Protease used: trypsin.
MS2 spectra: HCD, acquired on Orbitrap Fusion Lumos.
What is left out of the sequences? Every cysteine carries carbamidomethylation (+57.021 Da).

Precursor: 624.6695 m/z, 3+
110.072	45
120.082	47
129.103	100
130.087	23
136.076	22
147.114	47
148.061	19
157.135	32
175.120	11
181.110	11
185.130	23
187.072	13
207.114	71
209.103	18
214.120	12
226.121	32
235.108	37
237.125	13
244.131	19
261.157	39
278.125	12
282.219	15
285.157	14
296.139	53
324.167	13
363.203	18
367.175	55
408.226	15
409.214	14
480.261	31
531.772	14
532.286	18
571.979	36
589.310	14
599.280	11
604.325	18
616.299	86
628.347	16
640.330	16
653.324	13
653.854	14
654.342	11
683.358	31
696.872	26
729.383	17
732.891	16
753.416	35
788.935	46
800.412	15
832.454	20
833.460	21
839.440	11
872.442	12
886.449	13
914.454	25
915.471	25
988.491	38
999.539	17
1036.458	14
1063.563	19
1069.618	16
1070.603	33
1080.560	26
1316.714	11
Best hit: TGHAIIFERPNEVFNK
P(correct): 0.99
PTMs: none
Molecular formula: C85H130N24O24
Theoretical neutral mass: 1870.9690 Da
Matched intensity: 43%
Cleavages seen: 9 of 15
Neutral mass: 1870.987 Da
Interpreted peaks: y1 +K at 147.11 | y2 +N at 261.16 | y3 +F at 408.23 | y10++ at 640.33 | y11++ +I at 696.87 | y12++ +I at 753.42 | y13++ +A at 788.94 | y14+++ +H at 571.98 | b3 +TGH at 296.14 | b4 +A at 367.18 | b5 +I at 480.26 | b12++ at 683.36 | b13++ +V at 732.89 | y1-H2O at 129.10 | y1-NH3 at 130.09 | y2-NH3 at 244.13 | b3-H2O at 278.13 | Imm-H at 110.07 | Imm-F at 120.08